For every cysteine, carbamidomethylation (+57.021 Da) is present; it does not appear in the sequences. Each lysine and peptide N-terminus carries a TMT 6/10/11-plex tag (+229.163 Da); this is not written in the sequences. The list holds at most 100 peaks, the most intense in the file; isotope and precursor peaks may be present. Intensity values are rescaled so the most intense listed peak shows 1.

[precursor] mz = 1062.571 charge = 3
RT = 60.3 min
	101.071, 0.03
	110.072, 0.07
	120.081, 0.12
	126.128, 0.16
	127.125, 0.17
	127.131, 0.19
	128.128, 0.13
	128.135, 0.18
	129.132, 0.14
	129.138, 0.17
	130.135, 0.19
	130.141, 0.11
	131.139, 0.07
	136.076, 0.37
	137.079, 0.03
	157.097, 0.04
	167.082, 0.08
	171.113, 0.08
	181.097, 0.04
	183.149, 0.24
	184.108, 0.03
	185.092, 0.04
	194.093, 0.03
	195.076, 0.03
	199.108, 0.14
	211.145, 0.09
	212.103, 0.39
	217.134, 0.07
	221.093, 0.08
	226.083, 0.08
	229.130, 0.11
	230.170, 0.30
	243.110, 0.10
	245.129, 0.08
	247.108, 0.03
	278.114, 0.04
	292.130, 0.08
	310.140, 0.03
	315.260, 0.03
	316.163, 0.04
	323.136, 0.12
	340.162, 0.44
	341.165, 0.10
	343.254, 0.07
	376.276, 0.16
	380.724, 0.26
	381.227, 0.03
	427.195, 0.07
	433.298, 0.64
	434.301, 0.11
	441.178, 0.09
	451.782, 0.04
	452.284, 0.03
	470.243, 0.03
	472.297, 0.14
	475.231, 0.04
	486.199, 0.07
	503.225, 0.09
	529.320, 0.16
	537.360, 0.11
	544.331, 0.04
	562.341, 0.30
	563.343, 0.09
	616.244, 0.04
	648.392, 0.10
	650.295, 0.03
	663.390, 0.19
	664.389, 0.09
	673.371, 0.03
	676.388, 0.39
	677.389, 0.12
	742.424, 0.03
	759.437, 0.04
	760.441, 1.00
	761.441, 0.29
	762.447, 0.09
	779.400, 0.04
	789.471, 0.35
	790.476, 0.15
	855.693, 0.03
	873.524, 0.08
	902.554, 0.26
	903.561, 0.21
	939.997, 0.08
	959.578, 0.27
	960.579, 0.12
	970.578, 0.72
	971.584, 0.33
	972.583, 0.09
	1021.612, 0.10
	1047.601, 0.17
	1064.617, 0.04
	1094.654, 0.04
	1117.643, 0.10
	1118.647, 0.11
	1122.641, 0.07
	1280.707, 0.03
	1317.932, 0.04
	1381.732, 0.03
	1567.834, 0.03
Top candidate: LEGFLLGYGSNVSPNQYFPLPTEGK
Confidence: very high, 99%
Not ruled out: none close
Modified residues: only the fixed ones
Monoisotopic mass: 3184.6850 Da
Taxon: Mus musculus
What each peak is:
101.071  immonium Q
120.081  immonium F
126.128  reporter ion
127.125  reporter ion
127.131  reporter ion
128.128  reporter ion
128.135  reporter ion
129.132  reporter ion
129.138  reporter ion
130.135  reporter ion
130.141  reporter ion
131.139  reporter ion
136.076  immonium Y
137.079  immonium Y 13C
157.097  internal-SP-CO
167.082  internal-SP-H2O
171.113  internal-LG
181.097  internal-PT-H2O
183.149  internal-PL-CO
184.108  internal-PN-CO
185.092  internal-SP
199.108  internal-PT
211.145  internal-PL
212.103  internal-PN
217.134  internal-FP-CO
221.093  internal-GY
230.170  whole tag
243.110  internal-NQ
245.129  internal-FP
278.114  internal-GYG
292.130  internal-QY
315.260  a1
340.162  internal-PNQ
341.165  internal-PNQ 13C
343.254  b1
376.276  y1
380.724  y5++
381.227  y5++ 13C
427.195  internal-SPNQ
433.298  y2
434.301  y2 13C
472.297  b2
503.225  internal-PNQY
529.320  b3
544.331  y3-H2O
562.341  y3
563.343  y3 13C
648.392  a4
650.295  internal-PNQYF
663.390  y4
664.389  y4 13C
676.388  b4
677.389  b4 13C
742.424  y5-H2O
760.441  y5
761.441  y5 13C
762.447  y5 13C2
789.471  b5
790.476  b5 13C
873.524  y6
902.554  b6
903.561  b6 13C
959.578  b7
960.579  b7 13C
970.578  y7
971.584  y7 13C
972.583  y7 13C2
1117.643  y8
1118.647  y8 13C
1122.641  b8
1280.707  y9

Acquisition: Source species: Mus musculus. Recorded for this sample: strain: C57BL/6 background; material: tibialis anterior muscle; health: mixed: healthy and Duchenne muscular dystrophy models; multiplexed genotypes: wild type, mdx, mdx52 (3 mice each); fraction: IEF fraction 47. Enzyme: trypsin. The mass spectrometer used was Q Exactive, with HCD as the fragmentation method.